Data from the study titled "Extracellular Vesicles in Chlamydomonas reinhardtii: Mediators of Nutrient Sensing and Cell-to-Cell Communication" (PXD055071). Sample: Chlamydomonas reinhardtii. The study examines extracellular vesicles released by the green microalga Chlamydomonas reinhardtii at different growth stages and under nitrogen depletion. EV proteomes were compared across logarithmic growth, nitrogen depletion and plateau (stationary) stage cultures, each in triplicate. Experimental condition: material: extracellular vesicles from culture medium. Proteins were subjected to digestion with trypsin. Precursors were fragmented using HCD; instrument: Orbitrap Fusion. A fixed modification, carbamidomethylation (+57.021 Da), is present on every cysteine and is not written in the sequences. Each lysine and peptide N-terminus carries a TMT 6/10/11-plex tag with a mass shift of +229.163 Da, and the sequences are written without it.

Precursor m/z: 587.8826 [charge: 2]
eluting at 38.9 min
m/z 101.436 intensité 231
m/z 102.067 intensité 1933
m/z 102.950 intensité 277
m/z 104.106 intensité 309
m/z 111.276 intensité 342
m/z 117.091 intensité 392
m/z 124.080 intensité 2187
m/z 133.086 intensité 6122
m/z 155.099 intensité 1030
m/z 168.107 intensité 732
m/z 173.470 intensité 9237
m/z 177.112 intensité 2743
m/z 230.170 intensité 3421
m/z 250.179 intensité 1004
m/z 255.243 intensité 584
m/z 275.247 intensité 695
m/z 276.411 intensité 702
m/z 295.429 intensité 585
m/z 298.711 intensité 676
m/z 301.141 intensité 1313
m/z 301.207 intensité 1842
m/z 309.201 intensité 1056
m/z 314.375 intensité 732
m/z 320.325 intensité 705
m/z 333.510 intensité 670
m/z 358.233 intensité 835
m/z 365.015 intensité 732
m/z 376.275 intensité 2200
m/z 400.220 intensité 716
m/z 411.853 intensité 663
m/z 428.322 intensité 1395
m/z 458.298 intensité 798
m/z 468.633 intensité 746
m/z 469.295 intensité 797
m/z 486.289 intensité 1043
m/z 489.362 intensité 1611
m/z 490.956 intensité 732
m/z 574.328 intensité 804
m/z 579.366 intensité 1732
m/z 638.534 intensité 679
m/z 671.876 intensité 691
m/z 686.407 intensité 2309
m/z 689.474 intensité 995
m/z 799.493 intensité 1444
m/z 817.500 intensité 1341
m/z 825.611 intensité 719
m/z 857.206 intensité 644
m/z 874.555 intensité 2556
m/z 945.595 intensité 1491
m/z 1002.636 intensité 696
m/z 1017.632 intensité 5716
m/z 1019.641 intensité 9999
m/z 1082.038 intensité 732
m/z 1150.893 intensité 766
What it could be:
* AGQSLLK (90%)
PTMs: only the fixed ones
Monoisotopic mass: 1173.7487 Da
Mass error: +1.7 ppm
Cleavages seen: 5 of 6
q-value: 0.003
Stretches of unproven order: S4-L5
What each peak is: 230.170 tag ion, 301.207 b1, 358.233 b2, 376.275 y1, 458.298 a3, 486.289 b3, 489.362 y2, 579.366 prec-NH3^2, 686.407 b5, 689.474 y4, 799.493 b6, 874.555 y6